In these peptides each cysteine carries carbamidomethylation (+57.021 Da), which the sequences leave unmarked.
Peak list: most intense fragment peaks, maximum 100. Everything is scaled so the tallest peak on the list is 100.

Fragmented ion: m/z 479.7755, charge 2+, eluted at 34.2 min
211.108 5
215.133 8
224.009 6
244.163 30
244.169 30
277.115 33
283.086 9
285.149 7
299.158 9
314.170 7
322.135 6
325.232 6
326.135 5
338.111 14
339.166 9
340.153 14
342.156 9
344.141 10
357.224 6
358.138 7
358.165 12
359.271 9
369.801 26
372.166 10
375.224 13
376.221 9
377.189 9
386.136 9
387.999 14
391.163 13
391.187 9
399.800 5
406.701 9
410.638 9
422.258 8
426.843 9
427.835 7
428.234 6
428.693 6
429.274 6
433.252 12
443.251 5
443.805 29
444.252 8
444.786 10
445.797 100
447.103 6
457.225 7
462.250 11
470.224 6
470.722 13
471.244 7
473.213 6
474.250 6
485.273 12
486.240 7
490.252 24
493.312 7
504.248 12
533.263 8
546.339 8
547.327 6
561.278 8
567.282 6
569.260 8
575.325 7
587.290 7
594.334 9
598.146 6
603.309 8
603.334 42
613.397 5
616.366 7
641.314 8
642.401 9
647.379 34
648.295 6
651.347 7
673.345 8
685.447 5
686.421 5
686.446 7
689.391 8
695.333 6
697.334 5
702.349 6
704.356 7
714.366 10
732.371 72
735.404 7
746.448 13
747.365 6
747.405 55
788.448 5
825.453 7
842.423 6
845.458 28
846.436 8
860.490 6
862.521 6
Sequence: IIEIDLDK [high, 99%]
Molecular formula: C43H75N9O15
Theoretical neutral mass: 957.5383 Da
Precursor mass error: -1.9 ppm
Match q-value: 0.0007
Organism: Brucella abortus
Precursor neutral mass: 957.536 Da
Stretches of unproven order: L6-K8
Fragment annotation: 375.224 -> y_3, 490.252 -> y_4, 603.334 -> y_5, 732.371 -> y_6, 845.458 -> y_7, 714.366 -> y_6-18

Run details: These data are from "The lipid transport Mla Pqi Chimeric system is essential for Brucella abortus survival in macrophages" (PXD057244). The sample was prepared from Brucella abortus. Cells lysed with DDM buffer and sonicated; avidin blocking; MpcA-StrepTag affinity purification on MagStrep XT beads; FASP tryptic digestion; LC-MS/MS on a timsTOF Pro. Sample conditions: material: cell lysate; extract: Strep-tag affinity pull-down of MpcA (MagStrep XT beads). Enzyme: trypsin. These spectra were measured on timsTOF Pro.